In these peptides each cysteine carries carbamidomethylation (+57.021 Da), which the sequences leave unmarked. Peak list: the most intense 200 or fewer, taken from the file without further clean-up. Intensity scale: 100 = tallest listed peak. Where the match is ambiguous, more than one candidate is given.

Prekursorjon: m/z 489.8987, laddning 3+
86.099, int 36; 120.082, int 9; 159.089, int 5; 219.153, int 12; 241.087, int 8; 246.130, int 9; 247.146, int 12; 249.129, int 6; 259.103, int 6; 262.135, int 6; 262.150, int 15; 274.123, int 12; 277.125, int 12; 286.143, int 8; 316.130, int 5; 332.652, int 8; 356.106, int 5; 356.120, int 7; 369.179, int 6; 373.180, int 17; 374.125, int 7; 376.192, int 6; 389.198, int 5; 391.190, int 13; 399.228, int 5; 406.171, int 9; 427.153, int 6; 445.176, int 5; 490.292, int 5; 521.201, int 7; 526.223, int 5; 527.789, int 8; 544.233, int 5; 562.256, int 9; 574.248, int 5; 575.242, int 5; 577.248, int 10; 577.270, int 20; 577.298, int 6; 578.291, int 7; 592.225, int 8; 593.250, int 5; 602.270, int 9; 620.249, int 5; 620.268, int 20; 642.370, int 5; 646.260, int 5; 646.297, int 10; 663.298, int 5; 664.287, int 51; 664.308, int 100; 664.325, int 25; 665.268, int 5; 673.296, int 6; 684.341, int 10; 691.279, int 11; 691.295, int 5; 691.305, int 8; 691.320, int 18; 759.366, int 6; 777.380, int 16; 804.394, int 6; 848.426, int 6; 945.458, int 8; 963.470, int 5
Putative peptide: VFEEDALSWEDK
Chance of being right: 0.99
Alternatives: none in contention
Modified residues: none
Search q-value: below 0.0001
Protein: Cytoplasmic dynein 1 heavy chain 1 (DYNC1H1, Q14204)
Residues: 1515-1526
Organism: Homo sapiens
Order not fixed by the main ion series: V1-F2, E4-D5, D11-K12
Peak labels:
262.135 y2 +DK
391.190 y3 +E
577.270 y4 +W
664.287 y5 +S
332.652 y5++
777.380 y6 +L
389.198 y6++
848.426 y7 +A
247.146 b2 +VF
376.192 b3 +E
620.249 b5 +ED
691.295 b6 +A
804.394 b7 +L
373.180 y3-H2O
646.297 y5-H2O
759.366 y6-H2O
602.270 y10-H2O++
673.296 b6-H2O
219.153 a2
663.298 a6
86.099 imm. L/I
120.082 imm. F
159.089 imm. W

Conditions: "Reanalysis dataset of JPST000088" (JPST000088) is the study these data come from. Species of origin: Homo sapiens. Enzyme used for proteolysis: trypsin. Instrument = TripleTOF 5600.